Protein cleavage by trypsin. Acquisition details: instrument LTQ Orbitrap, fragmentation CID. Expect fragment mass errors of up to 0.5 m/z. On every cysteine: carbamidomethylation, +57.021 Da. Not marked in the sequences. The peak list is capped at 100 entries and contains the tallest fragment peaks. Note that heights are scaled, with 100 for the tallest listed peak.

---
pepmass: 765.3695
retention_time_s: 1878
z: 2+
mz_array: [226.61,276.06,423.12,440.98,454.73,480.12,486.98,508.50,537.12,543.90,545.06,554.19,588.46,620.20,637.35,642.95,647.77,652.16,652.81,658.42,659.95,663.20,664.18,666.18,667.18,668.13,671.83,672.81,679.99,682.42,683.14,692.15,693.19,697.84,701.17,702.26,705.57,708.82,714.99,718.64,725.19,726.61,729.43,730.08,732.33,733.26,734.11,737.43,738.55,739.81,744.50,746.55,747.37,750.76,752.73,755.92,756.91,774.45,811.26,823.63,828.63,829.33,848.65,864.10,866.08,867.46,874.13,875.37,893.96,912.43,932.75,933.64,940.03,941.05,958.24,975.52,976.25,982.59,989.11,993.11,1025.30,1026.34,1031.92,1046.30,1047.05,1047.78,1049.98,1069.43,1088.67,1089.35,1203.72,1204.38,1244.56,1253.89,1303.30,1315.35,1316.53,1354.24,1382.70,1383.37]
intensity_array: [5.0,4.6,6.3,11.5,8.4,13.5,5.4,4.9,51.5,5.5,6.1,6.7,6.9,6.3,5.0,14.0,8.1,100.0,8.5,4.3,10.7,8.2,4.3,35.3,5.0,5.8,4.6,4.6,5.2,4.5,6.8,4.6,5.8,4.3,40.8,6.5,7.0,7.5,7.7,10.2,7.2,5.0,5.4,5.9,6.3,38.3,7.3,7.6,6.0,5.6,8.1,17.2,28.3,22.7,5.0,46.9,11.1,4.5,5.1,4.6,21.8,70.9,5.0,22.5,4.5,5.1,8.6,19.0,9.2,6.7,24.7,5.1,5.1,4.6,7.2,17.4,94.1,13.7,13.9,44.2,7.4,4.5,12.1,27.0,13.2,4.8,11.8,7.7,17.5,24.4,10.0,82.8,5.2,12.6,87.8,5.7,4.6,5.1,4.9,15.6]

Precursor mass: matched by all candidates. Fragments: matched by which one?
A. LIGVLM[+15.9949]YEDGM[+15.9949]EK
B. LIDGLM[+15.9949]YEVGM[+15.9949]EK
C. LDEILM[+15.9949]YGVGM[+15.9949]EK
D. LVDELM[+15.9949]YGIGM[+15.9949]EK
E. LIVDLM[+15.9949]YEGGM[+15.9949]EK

Result: E, LIVDLM[+15.9949]YEGGM[+15.9949]EK.

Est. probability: 99%
Peak assignments: 276.06 y2; 440.98 b4; 480.12 y4; 537.12 y5; 554.19 b5; 652.16 y11²⁺; 666.18 y6; 667.18 y6 iso1; 701.17 b6; 702.26 b6 iso1; 755.92 parent-H2O²⁺; 811.26 y7-H2O; 829.33 y7; 864.10 b7; 958.24 y8-H2O; 975.52 b8-H2O; 976.25 y8; 993.11 b8; 1089.35 y9; 1204.38 y10; 1303.30 y11; 1383.37 b12